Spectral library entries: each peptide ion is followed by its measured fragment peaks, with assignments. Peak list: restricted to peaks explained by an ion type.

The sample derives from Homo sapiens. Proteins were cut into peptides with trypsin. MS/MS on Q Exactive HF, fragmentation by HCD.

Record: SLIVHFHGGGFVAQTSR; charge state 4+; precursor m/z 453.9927
120.081 , 51 immonium F;
158.092 , 12 y1-NH3;
173.129 , 100 a2;
175.118 , 34 y1;
183.112 , 25 b2-H2O;
201.123 , 50 b2;
237.128 , 16 y4-H2O 2+;
262.150 , 18 y2;
314.207 , 15 b3;
363.198 , 53 y3;
473.246 , 15 y4-H2O;
474.232 , 24 y4-NH3;
491.257 , 42 y4;
503.266 , 47 b10 2+;
562.293 , 24 y5
Confidence: secure

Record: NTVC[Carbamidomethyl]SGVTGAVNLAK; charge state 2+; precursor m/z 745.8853
129.102 , 18 y1-H2O;
133.043 , 21 immonium C(cam);
188.103 , 54 a2;
198.088 , 86 b2-H2O;
199.072 , 14 b2-NH3;
200.140 , 16 y2-H2O;
201.124 , 12 y2-NH3;
214.118 , 13 int(VN);
216.098 , 100 b2;
218.149 , 29 y2;
260.108 , 15 int(VC[Carbamidomethyl]);
297.156 , 65 b3-H2O;
305.091 , 22 int(C[Carbamidomethyl]SG);
315.166 , 39 b3;
331.233 , 13 y3;
404.160 , 13 int(VC[Carbamidomethyl]SG);
428.248 , 14 y4-NH3;
445.277 , 54 y4;
544.341 , 19 y5;
672.402 , 46 y7;
773.452 , 100 y8;
872.520 , 24 y9;
929.538 , 44 y10;
1016.574 , 59 y11;
1176.599 , 76 y12;
1275.676 , 14 y13
Confidence: secure

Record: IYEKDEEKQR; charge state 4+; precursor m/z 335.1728
136.076 , 100 immonium Y;
158.093 , 2 y1-NH3;
175.120 , 29 y1;
207.628 , 3 y3-NH3 2+;
244.130 , 2 int(KD);
245.078 , 3 int(DE);
249.160 , 4 a2;
265.119 , 15 int(YE-CO);
271.656 , 8 y4-H2O 2+;
280.662 , 4 y4 2+;
286.151 , 8 y2-NH3;
293.115 , 4 int(YE);
303.178 , 26 y2;
345.181 , 2 y5 2+;
355.160 , 7 int(EKD-H2O);
373.173 , 5 int(EKD);
402.696 , 4 y6 2+;
408.867 , 6 y9 3+;
414.247 , 2 y3-NH3;
431.273 , 19 y3;
457.736 , 2 y7-H2O 2+;
458.230 , 7 y7-NH3 2+;
466.744 , 15 y7 2+;
502.218 , 2 int(EKDE);
522.260 , 16 y8-H2O 2+;
531.263 , 8 y8 2+;
536.237 , 3 int(YEKD);
543.292 , 3 y4-NH3;
560.317 , 13 y4;
671.345 , 3 y5-H2O;
689.360 , 15 y5;
786.378 , 3 y6-H2O;
804.385 , 31 y6
Confidence: secure

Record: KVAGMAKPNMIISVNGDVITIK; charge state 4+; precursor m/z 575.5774
129.102 , 100 y1-H2O;
130.087 , 14 y1-NH3;
147.113 , 37 y1;
159.113 , 27 int(SV-CO);
172.071 , 13 int(NG);
185.164 , 9 int(VI-CO);
187.108 , 19 int(SV);
187.144 , 14 int(IT-CO);
201.123 , 12 int(IS);
212.103 , 26 int(PN);
213.160 , 8 int(VI);
215.139 , 10 int(IT);
228.171 , 11 b2;
260.196 , 19 y2;
282.182 , 9 b3-NH3;
287.099 , 17 int(NGD);
299.208 , 9 b3;
343.143 , 23 int(PNM);
361.245 , 67 y3;
386.166 , 12 int(VNGD);
440.740 , 15 b9-NH3 2+;
449.253 , 11 b9 2+;
456.228 , 11 int(PNMI);
474.328 , 59 y4;
487.271 , 19 b5;
506.262 , 13 b10-NH3 2+;
514.769 , 21 b10 2+;
558.308 , 37 b6;
571.314 , 26 b11 2+;
573.397 , 43 y5;
627.859 , 9 b12 2+;
671.370 , 16 b13 2+;
686.403 , 16 b7;
688.423 , 19 y6;
745.445 , 61 y7;
842.467 , 26 y8-NH3;
859.485 , 59 y8;
1028.560 , 25 y10-NH3;
1045.576 , 9 y10
Confidence: secure